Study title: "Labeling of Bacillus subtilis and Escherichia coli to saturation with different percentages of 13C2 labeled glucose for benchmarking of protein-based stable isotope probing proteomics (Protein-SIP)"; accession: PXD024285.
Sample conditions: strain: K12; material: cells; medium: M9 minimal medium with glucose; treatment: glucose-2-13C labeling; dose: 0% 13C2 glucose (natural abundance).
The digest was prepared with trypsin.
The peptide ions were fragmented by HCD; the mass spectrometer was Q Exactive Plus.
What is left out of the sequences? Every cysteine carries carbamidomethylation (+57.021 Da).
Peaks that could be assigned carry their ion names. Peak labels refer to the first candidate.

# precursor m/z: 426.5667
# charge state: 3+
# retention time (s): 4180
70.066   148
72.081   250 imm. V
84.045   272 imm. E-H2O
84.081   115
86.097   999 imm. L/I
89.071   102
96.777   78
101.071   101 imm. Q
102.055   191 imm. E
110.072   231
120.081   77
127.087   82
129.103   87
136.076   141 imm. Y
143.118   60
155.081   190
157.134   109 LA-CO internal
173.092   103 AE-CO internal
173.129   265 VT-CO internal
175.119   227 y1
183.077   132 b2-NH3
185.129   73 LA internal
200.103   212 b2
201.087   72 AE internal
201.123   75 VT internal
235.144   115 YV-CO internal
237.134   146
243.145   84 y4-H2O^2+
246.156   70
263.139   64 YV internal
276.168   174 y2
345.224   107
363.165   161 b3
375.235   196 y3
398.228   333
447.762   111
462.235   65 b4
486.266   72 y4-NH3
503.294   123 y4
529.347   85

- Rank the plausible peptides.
  AQYVLAEQVTR
How sure: 99%

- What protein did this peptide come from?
  Tyrosine--tRNA ligase (tyrS, P0AGK0, Escherichia coli), residues 299 to 309.

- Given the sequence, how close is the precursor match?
  +0.6 ppm, based on a calculated m/z of 426.5665.